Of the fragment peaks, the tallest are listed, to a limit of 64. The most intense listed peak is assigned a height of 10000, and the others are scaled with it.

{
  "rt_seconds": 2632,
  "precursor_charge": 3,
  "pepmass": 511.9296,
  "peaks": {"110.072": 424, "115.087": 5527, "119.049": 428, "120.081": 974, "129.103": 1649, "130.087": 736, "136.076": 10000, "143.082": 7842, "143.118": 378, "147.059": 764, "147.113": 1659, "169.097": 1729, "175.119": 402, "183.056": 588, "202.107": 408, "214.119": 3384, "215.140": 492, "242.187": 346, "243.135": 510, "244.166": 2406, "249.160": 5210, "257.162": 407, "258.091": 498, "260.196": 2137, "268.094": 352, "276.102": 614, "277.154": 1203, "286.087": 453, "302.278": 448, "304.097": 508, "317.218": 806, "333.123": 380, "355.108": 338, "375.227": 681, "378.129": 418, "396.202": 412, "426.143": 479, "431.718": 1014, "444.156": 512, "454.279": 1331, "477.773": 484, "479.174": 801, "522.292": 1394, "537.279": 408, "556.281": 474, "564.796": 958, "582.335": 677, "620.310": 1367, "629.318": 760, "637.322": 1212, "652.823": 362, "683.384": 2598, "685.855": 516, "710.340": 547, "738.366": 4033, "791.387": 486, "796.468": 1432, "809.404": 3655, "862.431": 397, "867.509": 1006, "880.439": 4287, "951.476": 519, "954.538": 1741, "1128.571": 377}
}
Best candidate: YLEC[Propionamide]SALTQHGLK - highly likely
Modified residues: propionamide on C4
Backbone bonds with an ion: 12 of 12
Source protein: RAC, RHO family GTPase (RAC, D8LIW3)
Protein positions: 154-166
Organism: Ectocarpus siliculosus
Precursor neutral mass: 1532.767 Da
Residues whose order the peaks leave open: none
Interpreted peaks:
immonium H: 110.072
y1-H2O: 129.103
y1-NH3: 130.087
immonium Y: 136.076
y1: 147.113
int(LT): 215.140
y2-H2O: 242.187
int(LE): 243.135
a2: 249.160
y2: 260.196
int(EC[Propionamide]-CO): 276.102
b2: 277.154
int(EC[Propionamide]-H2O): 286.087
int(EC[Propionamide]): 304.097
y3: 317.218
int(C[Propionamide]SA): 333.123
y4: 454.279
y9^2+: 477.773
y10-NH3^2+: 556.281
y10^2+: 564.796
y5: 582.335
y11-H2O^2+: 620.310
y11^2+: 629.318
y6: 683.384
y12^2+: 685.855
y7: 796.468
y8: 867.509
y9: 954.538
y10: 1128.571

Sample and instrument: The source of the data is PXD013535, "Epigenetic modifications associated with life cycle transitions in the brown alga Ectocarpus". The sample comes from Ectocarpus siliculosus. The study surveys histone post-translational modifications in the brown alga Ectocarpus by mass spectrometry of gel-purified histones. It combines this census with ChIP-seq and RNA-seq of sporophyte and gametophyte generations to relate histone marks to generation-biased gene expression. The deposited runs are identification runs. Recorded for this sample: strain: Ec32; material: histones from isolated nuclei; extract: acid-extracted histones, SDS-PAGE gel band, protease digest. Peptides were generated by digestion with trypsin. Fragmentation was carried out by HCD, with Q Exactive HF-X as the instrument.